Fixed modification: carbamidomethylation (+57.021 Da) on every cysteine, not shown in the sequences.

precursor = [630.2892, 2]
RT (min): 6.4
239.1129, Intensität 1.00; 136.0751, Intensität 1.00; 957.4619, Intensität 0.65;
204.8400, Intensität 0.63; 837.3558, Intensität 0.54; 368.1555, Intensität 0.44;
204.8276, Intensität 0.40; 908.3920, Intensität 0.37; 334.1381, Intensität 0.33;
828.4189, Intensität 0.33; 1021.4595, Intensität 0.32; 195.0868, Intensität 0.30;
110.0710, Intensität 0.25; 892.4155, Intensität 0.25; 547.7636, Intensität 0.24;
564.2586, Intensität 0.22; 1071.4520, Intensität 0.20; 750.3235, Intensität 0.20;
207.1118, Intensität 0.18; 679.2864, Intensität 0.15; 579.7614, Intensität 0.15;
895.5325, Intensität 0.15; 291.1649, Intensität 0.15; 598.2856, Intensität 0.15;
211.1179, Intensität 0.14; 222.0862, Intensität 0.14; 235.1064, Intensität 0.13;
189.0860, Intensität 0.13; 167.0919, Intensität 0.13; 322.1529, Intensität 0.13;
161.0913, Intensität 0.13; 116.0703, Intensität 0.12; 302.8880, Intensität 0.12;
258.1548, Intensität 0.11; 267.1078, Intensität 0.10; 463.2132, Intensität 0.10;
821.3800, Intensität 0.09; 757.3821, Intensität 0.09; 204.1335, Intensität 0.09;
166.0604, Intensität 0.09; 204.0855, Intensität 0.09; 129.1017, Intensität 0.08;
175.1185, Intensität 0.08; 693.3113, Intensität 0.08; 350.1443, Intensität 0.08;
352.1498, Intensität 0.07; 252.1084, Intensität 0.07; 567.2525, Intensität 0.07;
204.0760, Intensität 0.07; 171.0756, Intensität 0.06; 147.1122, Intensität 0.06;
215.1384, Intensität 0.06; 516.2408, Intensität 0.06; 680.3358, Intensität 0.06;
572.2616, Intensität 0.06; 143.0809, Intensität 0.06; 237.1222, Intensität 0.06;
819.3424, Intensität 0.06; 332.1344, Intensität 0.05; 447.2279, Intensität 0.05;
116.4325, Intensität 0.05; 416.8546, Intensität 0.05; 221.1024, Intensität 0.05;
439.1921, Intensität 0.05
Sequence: THEAQIQ[Deamidated]EM[Oxidation]R
Posterior probability: 0.95
Modified residues: deamidation on Q7 and oxidation on M9
Chemical formula: C50H82N16O20S
Monoisotopic mass: 1258.5612 Da
Mass error: +2.1 ppm
Explained intensity: 40%
Cleavages seen: 8 of 9
Fragment matches: 110.0710 = imm. H | 175.1185 = y1 | 211.1179 = a2 | 221.1024 = b2-H2O | 239.1129 = b2 | 258.1548 = y2-CH4SO | 322.1529 = y2 | 350.1443 = b3-H2O | 368.1555 = b3 | 439.1921 = b4 | 516.2408 = y4-CH4SO | 547.7636 = y9-CH4SO²⁺ | 567.2525 = b5 | 579.7614 = y9²⁺ | 598.2856 = p-CH4SO²⁺ | 680.3358 = b6 | 757.3821 = y6-CH4SO | 821.3800 = y6 | 828.4189 = y7-CH4SO | 892.4155 = y7 | 957.4619 = y8-CH4SO | 1021.4595 = y8

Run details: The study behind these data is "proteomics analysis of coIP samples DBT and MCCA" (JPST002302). Taxonomy: Mus musculus. Conditions of this sample: genotype: wild type; treatment: anti-MCCA antibody pull-down. For digestion, trypsin was used. Instrument: Q Exactive; fragmentation: HCD.